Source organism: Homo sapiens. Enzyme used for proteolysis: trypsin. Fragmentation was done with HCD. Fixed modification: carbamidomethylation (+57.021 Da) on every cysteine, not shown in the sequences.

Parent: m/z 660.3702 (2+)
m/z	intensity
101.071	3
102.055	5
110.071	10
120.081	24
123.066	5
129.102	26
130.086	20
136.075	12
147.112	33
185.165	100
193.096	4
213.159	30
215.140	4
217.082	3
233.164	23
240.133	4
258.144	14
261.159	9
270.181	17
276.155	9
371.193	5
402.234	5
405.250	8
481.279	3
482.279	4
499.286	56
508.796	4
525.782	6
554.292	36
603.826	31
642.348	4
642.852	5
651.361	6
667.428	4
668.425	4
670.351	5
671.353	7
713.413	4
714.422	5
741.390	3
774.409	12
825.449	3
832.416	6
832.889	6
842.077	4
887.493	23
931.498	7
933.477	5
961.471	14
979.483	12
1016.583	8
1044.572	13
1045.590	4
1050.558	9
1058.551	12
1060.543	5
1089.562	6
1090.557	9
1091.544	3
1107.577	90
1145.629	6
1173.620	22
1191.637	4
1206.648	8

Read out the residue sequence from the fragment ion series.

The precursor is at m/z 660.3702, its charge is 2+, and its neutral mass is 1318.726 Da.

Take water plus a proton (19.018) as the start and read the y series from the C-terminus:
y1 147.112: +128.094 = K
y2 276.155: +129.043 = E
y ion 774.409: +498.254 = a gap (residues unknown)
y ion 887.493: +113.084 = L/I
y ion 1050.558: +163.065 = Y
y ion 1107.577: +57.019 = G
y ion 1206.648: +99.071 = V
End of the y ladder to MH+: 113.09 = L/I

Starting from a proton (1.007), the b series reads from the N-terminus:
b2 213.159: +212.152 = possibly L/I + V
b3 270.181: +57.022 = G
b ion 931.498: +661.317 = a gap (residues unknown)
b ion 1044.572: +113.074 = L/I
b ion 1173.620: +129.048 = E
Going from the last b ion to the whole peptide (MH+ minus water): 128.10 = K

The complement of y 774.409 lies 385.17 from b 931.498: a gap (residues unknown)

That gives LVGYL<gap 385.17>LEK; these steps do not settle the rest. L is written for L/I.

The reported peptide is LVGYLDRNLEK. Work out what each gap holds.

DRN accounts for the 385.17 gap (calc. 385.171).
The peptide's calculated mass is 1318.725 Da.

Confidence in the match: high
Fragment matches: 102.055 (Imm-E) | 129.102 (y(1)-H2O) | 130.086 (y(1)-NH3) | 136.075 (Imm-Y) | 147.112 (y(1)) | 185.165 (a(2)) | 213.159 (b(2)) | 258.144 (y(2)-H2O) | 270.181 (b(3)) | 276.155 (y(2)) | 525.782 (y(8)++) | 554.292 (y(9)++) | 603.826 (y(10)++) | 651.361 (parent-H2O++) | 774.409 (y(6)) | 887.493 (y(7)) | 931.498 (b(8)) | 1016.583 (a(9)) | 1044.572 (b(9)) | 1050.558 (y(8)) | 1089.562 (y(9)-H2O) | 1090.557 (y(9)-NH3) | 1107.577 (y(9)) | 1145.629 (a(10)) | 1173.620 (b(10)) | 1206.648 (y(10))